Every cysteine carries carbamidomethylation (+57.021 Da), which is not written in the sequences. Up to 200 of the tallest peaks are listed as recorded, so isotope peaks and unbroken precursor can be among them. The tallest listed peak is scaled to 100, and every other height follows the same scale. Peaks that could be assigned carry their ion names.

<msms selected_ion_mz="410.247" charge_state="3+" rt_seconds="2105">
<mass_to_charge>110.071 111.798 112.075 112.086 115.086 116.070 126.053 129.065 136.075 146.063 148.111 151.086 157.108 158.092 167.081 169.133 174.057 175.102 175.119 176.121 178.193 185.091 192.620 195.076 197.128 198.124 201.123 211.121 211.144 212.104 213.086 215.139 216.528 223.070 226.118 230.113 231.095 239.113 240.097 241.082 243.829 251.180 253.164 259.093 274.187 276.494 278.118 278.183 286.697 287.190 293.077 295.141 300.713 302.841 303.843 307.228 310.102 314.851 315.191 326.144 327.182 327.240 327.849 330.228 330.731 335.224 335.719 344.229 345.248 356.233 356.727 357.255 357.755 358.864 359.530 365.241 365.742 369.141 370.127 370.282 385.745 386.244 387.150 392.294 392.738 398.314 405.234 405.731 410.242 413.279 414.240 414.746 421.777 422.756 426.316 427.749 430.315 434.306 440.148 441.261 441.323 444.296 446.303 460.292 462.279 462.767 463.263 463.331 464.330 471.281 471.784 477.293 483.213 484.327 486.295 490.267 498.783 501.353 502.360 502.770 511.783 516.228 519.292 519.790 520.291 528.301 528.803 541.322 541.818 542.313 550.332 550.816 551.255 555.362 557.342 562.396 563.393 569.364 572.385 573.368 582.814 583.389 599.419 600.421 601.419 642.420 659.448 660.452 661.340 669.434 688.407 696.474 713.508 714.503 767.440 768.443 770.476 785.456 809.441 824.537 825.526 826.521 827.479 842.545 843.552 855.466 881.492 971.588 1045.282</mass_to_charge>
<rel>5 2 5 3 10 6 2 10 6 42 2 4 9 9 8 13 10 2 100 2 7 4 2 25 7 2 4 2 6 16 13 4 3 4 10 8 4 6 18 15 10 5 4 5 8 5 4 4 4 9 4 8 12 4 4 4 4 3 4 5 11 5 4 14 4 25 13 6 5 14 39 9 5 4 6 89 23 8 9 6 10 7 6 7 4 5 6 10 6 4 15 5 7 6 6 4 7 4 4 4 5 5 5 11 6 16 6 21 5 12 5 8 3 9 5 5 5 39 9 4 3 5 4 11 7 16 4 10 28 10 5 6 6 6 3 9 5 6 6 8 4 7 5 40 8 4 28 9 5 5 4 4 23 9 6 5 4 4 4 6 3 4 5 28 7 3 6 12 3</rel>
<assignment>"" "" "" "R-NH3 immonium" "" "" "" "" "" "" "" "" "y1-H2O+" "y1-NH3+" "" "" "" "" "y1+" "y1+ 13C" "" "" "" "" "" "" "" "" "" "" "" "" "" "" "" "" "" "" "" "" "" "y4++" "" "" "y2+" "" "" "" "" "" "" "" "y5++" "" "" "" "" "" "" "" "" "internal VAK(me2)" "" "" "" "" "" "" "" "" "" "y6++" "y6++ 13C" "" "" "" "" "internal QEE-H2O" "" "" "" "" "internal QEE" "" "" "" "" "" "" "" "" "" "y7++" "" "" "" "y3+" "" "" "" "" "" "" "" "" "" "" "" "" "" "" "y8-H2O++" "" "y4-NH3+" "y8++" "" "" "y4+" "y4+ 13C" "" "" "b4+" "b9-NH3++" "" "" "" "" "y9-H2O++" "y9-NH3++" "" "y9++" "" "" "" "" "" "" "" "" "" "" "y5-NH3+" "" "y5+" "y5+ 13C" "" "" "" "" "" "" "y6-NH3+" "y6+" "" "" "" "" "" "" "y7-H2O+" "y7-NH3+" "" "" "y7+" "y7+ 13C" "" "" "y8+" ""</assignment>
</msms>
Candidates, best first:
#1 (me2)-TQEEIVAK(me2)VR: 0.90
Modified residues: dimethylation on the N-terminus and dimethylation on K8
Molecular formula: C54H97N15O17
Calculated monoisotopic mass: 1227.7187 Da
Intensity explained: 30%
Cleavages seen: 9 of 9
From protein: Protein disulfide-isomerase A4 (Pdia4, P08003)
Residues: 149-158
Protein's organism: Mus musculus
Order not fixed by the main ion series: none

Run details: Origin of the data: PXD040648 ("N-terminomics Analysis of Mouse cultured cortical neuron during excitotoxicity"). The specimen is from Mus musculus. Recorded for this sample: strain: C57BL/6; material: primary cortical neurons (embryonic, 7 days in vitro); medium: neurobasal medium with B27; extract: N-terminal peptide enrichment (TAILS); fraction: fraction 1. Enzymatic digestion was performed using trypsin. The spectra come from LTQ Orbitrap, and fragmentation was by HCD.